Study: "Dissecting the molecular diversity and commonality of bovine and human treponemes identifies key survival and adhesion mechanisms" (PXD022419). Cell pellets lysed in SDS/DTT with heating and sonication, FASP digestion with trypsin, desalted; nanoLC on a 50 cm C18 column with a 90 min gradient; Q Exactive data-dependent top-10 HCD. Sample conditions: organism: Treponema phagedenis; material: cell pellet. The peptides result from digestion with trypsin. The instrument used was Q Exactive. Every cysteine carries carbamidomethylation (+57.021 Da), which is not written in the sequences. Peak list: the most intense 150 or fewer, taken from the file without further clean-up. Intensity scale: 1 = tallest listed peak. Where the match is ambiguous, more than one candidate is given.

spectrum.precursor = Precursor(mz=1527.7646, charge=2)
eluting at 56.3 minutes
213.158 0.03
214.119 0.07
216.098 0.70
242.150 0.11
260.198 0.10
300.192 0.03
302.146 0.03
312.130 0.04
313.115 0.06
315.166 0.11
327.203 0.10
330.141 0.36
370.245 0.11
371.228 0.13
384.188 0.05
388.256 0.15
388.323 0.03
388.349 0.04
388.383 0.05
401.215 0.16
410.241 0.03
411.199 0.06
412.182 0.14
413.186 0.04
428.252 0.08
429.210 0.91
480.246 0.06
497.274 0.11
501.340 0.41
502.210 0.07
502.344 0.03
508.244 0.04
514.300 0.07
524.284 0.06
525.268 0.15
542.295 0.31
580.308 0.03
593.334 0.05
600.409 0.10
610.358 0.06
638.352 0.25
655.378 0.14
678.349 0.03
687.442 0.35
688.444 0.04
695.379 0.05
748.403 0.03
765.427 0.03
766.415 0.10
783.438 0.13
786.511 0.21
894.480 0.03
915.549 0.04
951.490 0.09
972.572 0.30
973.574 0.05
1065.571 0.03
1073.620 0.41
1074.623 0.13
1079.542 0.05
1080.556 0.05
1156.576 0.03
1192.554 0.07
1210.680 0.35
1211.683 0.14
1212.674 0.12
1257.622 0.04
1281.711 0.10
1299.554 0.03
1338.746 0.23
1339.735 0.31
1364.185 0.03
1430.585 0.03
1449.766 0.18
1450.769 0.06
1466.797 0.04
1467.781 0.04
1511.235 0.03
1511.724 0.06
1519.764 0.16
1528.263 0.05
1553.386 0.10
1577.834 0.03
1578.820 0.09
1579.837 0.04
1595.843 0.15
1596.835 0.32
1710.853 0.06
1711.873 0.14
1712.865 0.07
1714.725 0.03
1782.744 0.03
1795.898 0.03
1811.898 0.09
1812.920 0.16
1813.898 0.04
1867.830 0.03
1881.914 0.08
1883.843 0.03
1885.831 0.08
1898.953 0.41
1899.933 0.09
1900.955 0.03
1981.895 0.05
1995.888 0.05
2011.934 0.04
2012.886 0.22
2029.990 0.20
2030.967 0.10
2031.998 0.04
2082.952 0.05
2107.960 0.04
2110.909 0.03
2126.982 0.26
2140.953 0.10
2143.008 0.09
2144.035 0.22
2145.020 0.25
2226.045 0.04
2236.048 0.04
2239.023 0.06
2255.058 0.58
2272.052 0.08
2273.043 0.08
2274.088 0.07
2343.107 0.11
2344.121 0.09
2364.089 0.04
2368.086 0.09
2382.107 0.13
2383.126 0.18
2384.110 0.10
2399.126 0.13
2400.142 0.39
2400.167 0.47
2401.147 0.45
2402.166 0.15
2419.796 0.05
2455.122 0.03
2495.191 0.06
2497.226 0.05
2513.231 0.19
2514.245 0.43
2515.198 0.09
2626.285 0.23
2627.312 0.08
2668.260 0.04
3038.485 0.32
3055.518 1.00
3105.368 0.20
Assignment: NTNVLLGAQNMSTDEQGAHTGEVSVLQLK (secure, 99%)
Chemical formula: C127H212N38O47S
Precursor mass error: +1.9 ppm
Intensity explained: 62%
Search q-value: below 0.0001
Precursor neutral mass: 3053.515 Da
Assigned peaks:
213.158 int. VL
214.119 int. NV
216.098 b2
242.150 int. LQ
260.198 y2
300.192 int. SVL
302.146 a3
312.130 b3-18
313.115 b3-17
315.166 int. TNV
327.203 int. NVL
330.141 b3
370.245 y3-18
371.228 y3-17
388.256 y3
401.215 a4
411.199 b4-18
412.182 b4-17
413.186 b4-17 M+1
428.252 int. TNVL
429.210 b4
501.340 y4
502.344 y4 M+1
514.300 a5
524.284 b5-18
525.268 b5-17
542.295 b5
600.409 y5
638.352 b6-17
655.378 b6
687.442 y6
688.444 y6 M+1
695.379 b7-17
765.427 b8-18
766.415 b8-17
783.438 b8
786.511 y7
915.549 y8
972.572 y9
973.574 y9 M+1
1073.620 y10
1074.623 y10 M+1
1156.576 b11
1210.680 y11
1211.683 y11 M+1
1281.711 y12
1338.746 y13
1449.766 y14-17
1450.769 y14-17 M+1
1466.797 y14
1577.834 y15-18
1578.820 y15-17
1579.837 y15-17 M+1
1595.843 y15
1710.853 y16
1811.898 y17
1881.914 y18-17
1898.953 y18
1981.895 b19
2029.990 y19
2082.952 b20
2126.982 y20-17
2144.035 y20
2255.058 y21-17
2343.107 y22
2344.121 y22 M+1
2368.086 b23
2400.142 y23
2401.147 y23 M+1
2402.166 y23 M+2
2455.122 b24
2513.231 y24
2514.245 y24 M+1